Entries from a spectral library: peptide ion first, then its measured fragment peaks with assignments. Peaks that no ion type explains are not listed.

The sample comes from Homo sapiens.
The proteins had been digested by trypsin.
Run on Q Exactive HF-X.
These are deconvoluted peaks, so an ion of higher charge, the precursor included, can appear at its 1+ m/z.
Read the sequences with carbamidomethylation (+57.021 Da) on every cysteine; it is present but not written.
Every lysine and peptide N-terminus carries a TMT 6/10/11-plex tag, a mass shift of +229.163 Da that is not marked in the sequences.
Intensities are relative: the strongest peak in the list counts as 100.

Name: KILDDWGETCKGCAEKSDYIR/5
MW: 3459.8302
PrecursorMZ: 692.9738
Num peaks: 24
102.055 5 imm. E
136.076 11 imm. Y
175.119 32 y1
230.170 28 whole tag
451.266 30 y3
587.427 7 b1
672.516 15 a2
689.572 8 p-17^5
689.772 8 p-17^5+i
700.511 11 b2
813.595 12 b3
928.623 40 b4
1010.582 5 y6
1043.650 60 b5
1286.752 7 b7
1415.791 11 b8
1427.714 11 y10
2046.049 14 y13
2232.117 10 y15
2418.194 46 y16
2533.221 25 y17
3010.577 100 b18
3173.645 26 b19
3286.708 55 b20
Probability correct: 0.99

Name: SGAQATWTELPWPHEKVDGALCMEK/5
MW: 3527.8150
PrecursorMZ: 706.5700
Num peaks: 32
101.071 6 imm. Q
110.071 6 imm. H
159.092 48 imm. W
230.170 24 whole tag
231.098 12 int(TE)
235.119 6 int(PH)
256.145 14 int(PW-28)
270.123 6 int(TW-18)
284.139 12 int(PW)
288.134 6 int(TW)
374.223 7 b2
376.276 31 y1
445.261 26 b3
505.318 24 y2
545.325 6 a4
573.320 47 b4
636.359 16 y3
644.357 32 b5
727.395 16 b6-18
745.405 26 b6
796.389 14 y4
913.473 11 b7-18
935.515 12 int(PHEKVD)
1037.527 12 y7
1152.556 8 y8
1608.886 8 y10
1737.929 11 y11
1874.988 16 y12
1972.040 100 y13
2158.116 8 y14
2255.173 38 y15
2368.253 6 y16
Probability correct: 0.99